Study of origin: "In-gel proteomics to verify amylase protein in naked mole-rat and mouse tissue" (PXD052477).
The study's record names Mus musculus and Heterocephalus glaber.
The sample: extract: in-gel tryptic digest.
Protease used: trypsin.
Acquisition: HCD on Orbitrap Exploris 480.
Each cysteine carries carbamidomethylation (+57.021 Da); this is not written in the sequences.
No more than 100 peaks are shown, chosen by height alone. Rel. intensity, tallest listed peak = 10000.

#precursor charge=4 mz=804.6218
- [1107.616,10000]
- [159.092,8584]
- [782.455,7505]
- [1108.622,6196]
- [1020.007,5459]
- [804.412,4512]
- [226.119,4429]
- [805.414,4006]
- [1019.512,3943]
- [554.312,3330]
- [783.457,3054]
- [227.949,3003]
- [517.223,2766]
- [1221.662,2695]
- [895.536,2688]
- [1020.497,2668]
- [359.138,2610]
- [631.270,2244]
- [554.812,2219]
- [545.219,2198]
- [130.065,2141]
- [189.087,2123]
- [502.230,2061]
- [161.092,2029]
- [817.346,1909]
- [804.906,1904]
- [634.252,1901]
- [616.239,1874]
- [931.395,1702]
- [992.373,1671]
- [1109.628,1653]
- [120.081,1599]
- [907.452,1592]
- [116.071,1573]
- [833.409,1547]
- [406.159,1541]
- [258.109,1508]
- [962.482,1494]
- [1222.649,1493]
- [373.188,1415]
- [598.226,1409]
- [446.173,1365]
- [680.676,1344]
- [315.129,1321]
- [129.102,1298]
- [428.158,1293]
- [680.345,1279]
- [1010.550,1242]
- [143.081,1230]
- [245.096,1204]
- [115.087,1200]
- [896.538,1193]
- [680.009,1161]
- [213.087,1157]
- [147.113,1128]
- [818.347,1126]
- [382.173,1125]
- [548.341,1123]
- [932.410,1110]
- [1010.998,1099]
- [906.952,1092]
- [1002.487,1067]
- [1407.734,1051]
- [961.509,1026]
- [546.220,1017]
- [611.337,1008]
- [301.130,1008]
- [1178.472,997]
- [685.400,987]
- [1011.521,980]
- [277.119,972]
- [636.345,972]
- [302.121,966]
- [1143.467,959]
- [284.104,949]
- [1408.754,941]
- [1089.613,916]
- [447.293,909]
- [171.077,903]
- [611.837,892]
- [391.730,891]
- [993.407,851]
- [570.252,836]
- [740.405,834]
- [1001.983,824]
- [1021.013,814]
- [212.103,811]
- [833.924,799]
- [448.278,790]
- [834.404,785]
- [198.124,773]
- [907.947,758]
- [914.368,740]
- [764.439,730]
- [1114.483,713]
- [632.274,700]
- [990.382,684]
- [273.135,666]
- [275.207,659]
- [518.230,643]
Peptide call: STSGPGM[Oxidation]PM[Oxidation]NWPQFEEWNPDLPHTTAKK (confidence 0.99)
PTMs: oxidation on M7 and oxidation on M9; Formula: C142H207N37O45S2; Error: +2.9 ppm; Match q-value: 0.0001; Neutral mass: 3214.458 Da; Residues the ladder does not order: S1-T2, S3-M7, P8-N10, P12-Q13, T25-A26
Peak identities:
1107.616	y10
159.092	immonium W
782.455	y7
1108.622	y10 isotope
1020.007	y17++ isotope
226.119	internal PQ
1019.512	y17++
554.312	y10++
783.457	y7 isotope
1221.662	y11
895.536	y8
359.138	internal PM[Oxidation]N
631.270	internal PQFEE
554.812	y10++ isotope
545.219	internal PM[Oxidation]NW
189.087	b2
502.230	internal PQFE
161.092	a2
634.252	b7
616.239	b7-H2O
992.373	b10
1109.628	y10 2nd isotope
120.081	immonium F
907.452	y15++ isotope
833.409	y14++
406.159	internal FEE
258.109	b3-H2O
962.482	y16-NH3++
373.188	internal PQF
680.676	y17+++ 2nd isotope
315.129	b4-H2O
129.102	y1-H2O
680.345	y17+++ isotope
1010.550	y9
245.096	internal M[Oxidation]P
896.538	y8 isotope
680.009	y17+++
213.087	internal PD
147.113	y1
548.341	y5
1010.998	y17-NH3++
906.952	y15++
1407.734	y12
546.220	internal PM[Oxidation]NW isotope
611.337	y11++
301.130	internal NW
1178.472	b11
685.400	y6
277.119	internal FE
636.345	internal PHTTAK
1089.613	y10-H2O
447.293	y4
171.077	b2-H2O
611.837	y11++ isotope
391.730	y7++
570.252	b7-CH4SO
212.103	internal NP
448.278	y8++
198.124	internal PQ-CO
907.947	y15++ 2nd isotope
764.439	y7-H2O
632.274	internal PQFEE isotope
273.135	internal NW-CO
275.207	y2